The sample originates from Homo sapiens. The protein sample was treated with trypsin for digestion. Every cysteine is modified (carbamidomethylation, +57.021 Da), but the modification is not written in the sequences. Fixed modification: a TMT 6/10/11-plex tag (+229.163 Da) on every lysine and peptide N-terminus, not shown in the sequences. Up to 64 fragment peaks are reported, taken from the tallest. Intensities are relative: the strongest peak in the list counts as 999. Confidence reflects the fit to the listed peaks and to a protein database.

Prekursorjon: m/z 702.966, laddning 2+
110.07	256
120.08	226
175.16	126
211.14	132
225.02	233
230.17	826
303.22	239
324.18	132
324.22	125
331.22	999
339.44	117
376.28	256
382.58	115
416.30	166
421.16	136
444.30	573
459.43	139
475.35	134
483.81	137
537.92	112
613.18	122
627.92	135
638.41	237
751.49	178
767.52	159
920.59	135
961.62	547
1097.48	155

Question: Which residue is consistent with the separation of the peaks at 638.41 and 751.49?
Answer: The residue matching the gap of 113.08 is leucine or isoleucine (L/I), residue mass 113.08.

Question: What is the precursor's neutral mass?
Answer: That works out to 1403.917 Da: (m/z − 1.00728) × 2.

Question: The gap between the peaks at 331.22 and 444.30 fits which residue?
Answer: Observed 113.08, residue mass 113.08, matched to leucine or isoleucine (L/I).

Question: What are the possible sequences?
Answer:
1. TIPILYVK | very strong, 99%

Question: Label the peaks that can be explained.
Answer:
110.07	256 ?
120.08	226 ?
175.16	126 ?
211.14	132 int. IP
225.02	233 ?
230.17	826 tag ion
303.22	239 a1
324.18	132 ?
324.22	125 ?
331.22	999 b1
339.44	117 ?
376.28	256 y1
382.58	115 ?
416.30	166 a2
421.16	136 ?
444.30	573 b2
459.43	139 ?
475.35	134 y2
483.81	137 ?
537.92	112 ?
613.18	122 ?
627.92	135 ?
638.41	237 y3
751.49	178 y4
767.52	159 b5
920.59	135 ?
961.62	547 y6
1097.48	155 ?

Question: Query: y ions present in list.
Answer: y1, y2, y3, y4 and y6.

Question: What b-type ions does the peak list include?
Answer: b1, b2 and b5.